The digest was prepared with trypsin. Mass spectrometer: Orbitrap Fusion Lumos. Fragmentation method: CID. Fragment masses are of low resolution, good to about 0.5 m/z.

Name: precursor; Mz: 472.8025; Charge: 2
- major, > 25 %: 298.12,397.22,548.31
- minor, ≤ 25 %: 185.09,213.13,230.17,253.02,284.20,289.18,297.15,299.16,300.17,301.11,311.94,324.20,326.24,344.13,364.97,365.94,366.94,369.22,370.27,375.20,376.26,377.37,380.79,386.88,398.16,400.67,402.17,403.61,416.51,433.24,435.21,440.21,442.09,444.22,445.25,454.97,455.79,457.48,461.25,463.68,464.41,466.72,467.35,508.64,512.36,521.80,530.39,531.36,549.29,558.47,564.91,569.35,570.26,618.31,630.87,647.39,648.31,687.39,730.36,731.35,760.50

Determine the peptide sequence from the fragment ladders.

In neutral form, the 2+ precursor at m/z 472.8025 has a mass of 943.590 Da.

y ladder, read from the C-terminal end, beginning with water plus a proton (19.018):
y1 376.26: +357.24 = K(+229.16)
y2 433.24: +56.98 = G
y3 548.31: +115.07 = D
y4 647.39: +99.08 = V
Spacing between the final y ion and MH+: 297.21 = a mass that would fit C(+57.02) + H

The b-ion series, read from the N-terminus, with a start of 1.007 (one proton):
b? 298.12: +297.11 = a mass that would fit C(+57.02) + H
b? 397.22: +99.10 = V
b? 512.36: +115.14 = D
b? 569.35: +56.99 = G
Between the last b ion and the whole peptide (MH+ - H2O): 357.24 = K(+229.16)

Sequence with mass gaps: [297.11]VDGK[TMT6plex].

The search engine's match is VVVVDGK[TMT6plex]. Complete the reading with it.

VVV weighs 297.205, for the gap of 297.11.
Its calculated mass is 943.591 Da, and the precursor gives 943.590.

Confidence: probable
Annotated peaks: y1 +K[TMT6plex] at 376.26 | y2 +G at 433.24 | y3 +D at 548.31 | y4 +V at 647.39 | y4^2 at 324.20 | b3 +VVV at 298.12 | b4 +V at 397.22 | b5 +D at 512.36 | b6 +G at 569.35 | a4 at 369.22 | p-H2O^2 at 463.68 | y1+i at 377.37 | b4+i at 398.16 | y3+i at 549.29 | y4+i at 648.31